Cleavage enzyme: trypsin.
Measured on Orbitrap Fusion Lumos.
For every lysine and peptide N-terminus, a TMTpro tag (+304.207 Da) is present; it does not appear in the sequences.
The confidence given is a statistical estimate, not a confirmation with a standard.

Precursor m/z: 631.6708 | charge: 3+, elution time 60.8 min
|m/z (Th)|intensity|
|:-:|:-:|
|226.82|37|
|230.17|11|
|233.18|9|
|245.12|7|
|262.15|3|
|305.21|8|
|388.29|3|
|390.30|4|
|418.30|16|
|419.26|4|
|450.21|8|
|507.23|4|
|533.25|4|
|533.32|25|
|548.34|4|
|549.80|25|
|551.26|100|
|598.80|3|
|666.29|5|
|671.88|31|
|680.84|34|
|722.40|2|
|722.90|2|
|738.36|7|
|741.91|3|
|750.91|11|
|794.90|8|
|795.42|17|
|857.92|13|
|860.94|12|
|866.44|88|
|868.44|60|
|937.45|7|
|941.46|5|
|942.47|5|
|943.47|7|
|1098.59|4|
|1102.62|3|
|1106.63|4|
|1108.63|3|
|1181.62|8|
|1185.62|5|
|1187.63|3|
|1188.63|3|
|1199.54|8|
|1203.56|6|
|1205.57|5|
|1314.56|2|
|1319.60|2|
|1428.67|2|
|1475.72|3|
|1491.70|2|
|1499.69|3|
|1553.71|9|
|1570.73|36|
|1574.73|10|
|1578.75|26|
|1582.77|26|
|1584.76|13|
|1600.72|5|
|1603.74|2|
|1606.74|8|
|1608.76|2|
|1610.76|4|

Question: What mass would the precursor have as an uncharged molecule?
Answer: 1891.991 Da, which is the difference m/z − 1.00728 multiplied by 3.

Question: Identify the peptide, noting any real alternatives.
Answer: LDFDKDTGMSR (very strong)

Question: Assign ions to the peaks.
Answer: 262.15 (y2) | 450.21 (y4) | 551.26 (y5) | 666.29 (y6) | 1098.59 (y7) | 549.80 (y7++) | 680.84 (y9++) | 1475.72 (y10) | 738.36 (y10++) | 418.30 (b1) | 533.32 (b2) | 795.42 (b4) | 671.88 (b6++) | 722.40 (b7++) | 750.91 (b8++) | 245.12 (y2-NH3) | 533.25 (y5-H2O) | 598.80 (y8-NH3++) | 741.91 (b8-H2O++) | 390.30 (a1) | 305.21 (tag ion) | 722.90 (b7++ isotope)

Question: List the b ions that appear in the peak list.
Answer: b1, b2, b4, b6, b7 and b8.

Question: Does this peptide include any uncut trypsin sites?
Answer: 1, C-terminal to K5.